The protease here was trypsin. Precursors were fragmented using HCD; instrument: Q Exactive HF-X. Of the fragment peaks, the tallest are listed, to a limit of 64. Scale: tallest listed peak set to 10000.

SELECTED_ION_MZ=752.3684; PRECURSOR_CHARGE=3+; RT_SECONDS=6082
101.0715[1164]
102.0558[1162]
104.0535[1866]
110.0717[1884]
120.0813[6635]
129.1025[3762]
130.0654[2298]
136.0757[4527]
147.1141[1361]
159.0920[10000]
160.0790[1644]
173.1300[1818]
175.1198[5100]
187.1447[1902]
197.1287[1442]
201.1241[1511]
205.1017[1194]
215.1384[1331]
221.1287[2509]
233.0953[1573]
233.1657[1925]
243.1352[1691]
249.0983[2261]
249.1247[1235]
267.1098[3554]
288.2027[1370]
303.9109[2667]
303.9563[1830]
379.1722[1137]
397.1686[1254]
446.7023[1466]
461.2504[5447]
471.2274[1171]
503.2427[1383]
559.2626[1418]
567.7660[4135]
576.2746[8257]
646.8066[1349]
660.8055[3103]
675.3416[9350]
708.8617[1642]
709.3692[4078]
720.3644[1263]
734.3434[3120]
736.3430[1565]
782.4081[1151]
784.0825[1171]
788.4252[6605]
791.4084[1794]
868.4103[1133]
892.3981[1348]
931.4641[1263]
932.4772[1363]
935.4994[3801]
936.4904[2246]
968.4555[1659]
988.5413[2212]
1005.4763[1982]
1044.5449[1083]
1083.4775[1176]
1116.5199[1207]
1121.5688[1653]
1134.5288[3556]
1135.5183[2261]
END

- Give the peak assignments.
  - 175.1198: y1 +R
- 461.2504: y5
- 576.2746: y6 +D
- 675.3416: y7 +V
- 788.4252: y8 +L
- 935.4994: y9 +F
- 1121.5688: y10 +W
- 267.1098: b2 +EH
- 397.1686: b6^2
- 892.3981: b7 +V
- 446.7023: b7^2
- 1005.4763: b8 +L
- 503.2427: b8^2
- 1134.5288: b9 +E
- 567.7660: b9^2
- 660.8055: b10^2 +W
- 734.3434: b11^2 +F
- 249.0983: b2-H2O
- 1116.5199: b9-H2O
- 102.0558: a1
- 215.1384: int. LE-CO
- 243.1352: int. LE
- 110.0717: imm. H
- 120.0813: imm. F
- 136.0757: imm. Y
- 159.0920: imm. W

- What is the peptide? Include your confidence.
  EHPEHYVLEWFLVDGTGAR, probability 99%